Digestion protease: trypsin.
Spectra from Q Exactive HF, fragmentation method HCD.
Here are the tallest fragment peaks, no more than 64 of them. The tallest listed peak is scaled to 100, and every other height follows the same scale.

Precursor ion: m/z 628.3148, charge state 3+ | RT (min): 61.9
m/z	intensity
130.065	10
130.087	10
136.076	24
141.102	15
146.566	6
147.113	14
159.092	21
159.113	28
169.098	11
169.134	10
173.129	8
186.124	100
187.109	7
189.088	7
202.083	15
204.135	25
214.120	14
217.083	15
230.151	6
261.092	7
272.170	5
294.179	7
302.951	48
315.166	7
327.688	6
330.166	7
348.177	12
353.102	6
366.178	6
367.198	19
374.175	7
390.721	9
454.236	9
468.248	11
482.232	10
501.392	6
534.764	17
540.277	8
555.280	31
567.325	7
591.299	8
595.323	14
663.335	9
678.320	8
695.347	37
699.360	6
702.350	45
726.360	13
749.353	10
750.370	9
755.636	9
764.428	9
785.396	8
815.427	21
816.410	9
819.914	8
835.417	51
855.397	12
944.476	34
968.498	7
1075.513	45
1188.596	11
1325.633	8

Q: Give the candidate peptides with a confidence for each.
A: NVTKDHIMEIFSTYGK
How sure: 99%
Other possibilities: -

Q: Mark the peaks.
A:
130.087	y1-17
136.076	immonium Y
147.113	y1
186.124	a2
187.109	y2-17
189.088	internal-ST
204.135	y2
214.120	b2
230.151	internal-TK
261.092	internal-ME
315.166	b3
348.177	b6^2
366.178	internal-DHI
367.198	y3
374.175	internal-IME
468.248	y4
534.764	b9^2
540.277	b5-18
555.280	y5
591.299	b10^2
663.335	y11^2
678.320	b6-17
695.347	b6
699.360	b12-18^2
702.350	y6
750.370	b13-17^2
815.427	y7
835.417	y14^2
944.476	y8
1075.513	y9
1188.596	y10
1325.633	y11

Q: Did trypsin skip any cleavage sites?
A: 1 found, after K4.